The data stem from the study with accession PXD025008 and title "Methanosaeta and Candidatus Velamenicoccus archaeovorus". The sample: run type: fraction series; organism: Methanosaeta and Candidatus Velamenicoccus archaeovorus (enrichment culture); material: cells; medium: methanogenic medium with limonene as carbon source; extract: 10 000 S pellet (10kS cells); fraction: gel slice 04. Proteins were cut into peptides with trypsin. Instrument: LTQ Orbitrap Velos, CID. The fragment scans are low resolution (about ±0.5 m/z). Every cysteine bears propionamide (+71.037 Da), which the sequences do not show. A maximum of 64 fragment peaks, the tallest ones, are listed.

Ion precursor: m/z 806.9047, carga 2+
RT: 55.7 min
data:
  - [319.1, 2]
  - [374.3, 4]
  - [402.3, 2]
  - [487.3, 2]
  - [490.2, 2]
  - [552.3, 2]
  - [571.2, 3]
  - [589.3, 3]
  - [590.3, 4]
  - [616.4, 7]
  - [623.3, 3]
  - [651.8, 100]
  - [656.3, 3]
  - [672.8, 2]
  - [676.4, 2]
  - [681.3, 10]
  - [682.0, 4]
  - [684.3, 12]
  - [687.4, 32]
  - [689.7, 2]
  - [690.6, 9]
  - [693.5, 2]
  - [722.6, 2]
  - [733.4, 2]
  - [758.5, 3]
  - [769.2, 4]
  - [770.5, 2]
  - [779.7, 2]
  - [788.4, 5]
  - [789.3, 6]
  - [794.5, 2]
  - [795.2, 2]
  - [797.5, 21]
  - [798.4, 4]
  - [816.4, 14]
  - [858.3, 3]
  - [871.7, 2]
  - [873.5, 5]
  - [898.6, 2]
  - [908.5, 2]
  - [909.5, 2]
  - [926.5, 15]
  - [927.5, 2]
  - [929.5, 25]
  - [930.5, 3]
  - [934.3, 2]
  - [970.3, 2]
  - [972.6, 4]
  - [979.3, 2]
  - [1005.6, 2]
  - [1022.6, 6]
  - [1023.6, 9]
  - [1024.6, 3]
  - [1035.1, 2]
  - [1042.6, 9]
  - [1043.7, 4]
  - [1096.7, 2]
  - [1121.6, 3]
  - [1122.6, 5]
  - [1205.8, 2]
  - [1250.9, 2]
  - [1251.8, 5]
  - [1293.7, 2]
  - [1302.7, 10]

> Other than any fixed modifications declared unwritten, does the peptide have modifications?
No, none to report.

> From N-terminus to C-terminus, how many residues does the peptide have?
It has 14 residues.

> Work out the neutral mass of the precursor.
1611.795 Da; that is (m/z − 1.00728) times 2.

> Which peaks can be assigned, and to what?
| m/z | ion |
|---|---|
| 571.2 | b4 |
| 590.3 | y6 |
| 651.8 | y12^2+ |
| 656.3 | a5 |
| 684.3 | b5 |
| 687.4 | y7 |
| 733.4 | y13^2+ |
| 797.5 | b6 |
| 816.4 | y8 |
| 908.5 | b7-H2O |
| 926.5 | b7 |
| 927.5 | b7 M+1 |
| 929.5 | y9 |
| 930.5 | y9 M+1 |
| 1005.6 | b8-H2O |
| 1023.6 | b8 |
| 1042.6 | y10 |
| 1043.7 | y10 M+1 |
| 1302.7 | y12 |

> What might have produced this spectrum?
FYPYIIEPSGGVDR
Chance of being right: 99%
Competing matches: none

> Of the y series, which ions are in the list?
y6, y7, y8, y9, y10, y12 and y13.

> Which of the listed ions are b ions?
b4, b5, b6, b7 and b8.

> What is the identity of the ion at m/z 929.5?
m/z 929.5 is y9: the last 9 residues (IEPSGGVDR), charge 1+.

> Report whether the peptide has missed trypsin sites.
Zero missed sites.